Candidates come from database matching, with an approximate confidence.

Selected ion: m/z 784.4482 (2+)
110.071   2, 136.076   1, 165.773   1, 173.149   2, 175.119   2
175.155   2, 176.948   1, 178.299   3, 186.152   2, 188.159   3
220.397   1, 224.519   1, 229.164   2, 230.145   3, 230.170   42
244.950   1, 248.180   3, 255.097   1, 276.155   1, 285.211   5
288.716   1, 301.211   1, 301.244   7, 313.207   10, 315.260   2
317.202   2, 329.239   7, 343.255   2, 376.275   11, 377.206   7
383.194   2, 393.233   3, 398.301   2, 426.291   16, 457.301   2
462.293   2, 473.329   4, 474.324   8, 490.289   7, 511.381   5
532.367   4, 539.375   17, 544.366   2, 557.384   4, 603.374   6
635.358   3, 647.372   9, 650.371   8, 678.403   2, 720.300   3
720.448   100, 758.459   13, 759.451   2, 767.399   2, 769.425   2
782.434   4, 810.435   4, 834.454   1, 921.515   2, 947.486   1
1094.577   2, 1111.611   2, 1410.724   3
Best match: [TMT6plex]-VQW[Trp->Kynurenin]YPEGVK[TMT6plex]
Confidence in the match: 90%
Not ruled out: -
Modifications: a TMT 6/10/11-plex tag on the N-terminus, oxidation to kynurenine on W3 and a TMT 6/10/11-plex tag on K9; Calculated mass: 1566.8812 Da; Mass error: +0.4 ppm; Bonds covered: 6 of 8; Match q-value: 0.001; Observed mass: 1566.882 Da
Assigned peaks: 376.275 = y1; 532.367 = y3; 758.459 = y5; 921.515 = y6; 1111.611 = y7; 329.239 = b1; 457.301 = b2; 647.372 = b3; 810.435 = b4; 1094.577 = y7-NH3; 301.244 = a1; 136.076 = Y immonium; 230.170 = cleaved tag

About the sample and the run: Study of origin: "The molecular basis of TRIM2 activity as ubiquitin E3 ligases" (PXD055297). The study covers Homo sapiens and Mus musculus. Conditions of this sample: method: TMT isobaric labelling, high pH reversed-phase fractionation, nanoLC-MS/MS DDA; fraction: fraction 3. Proteins were subjected to digestion with trypsin. Precursor fragmentation: HCD.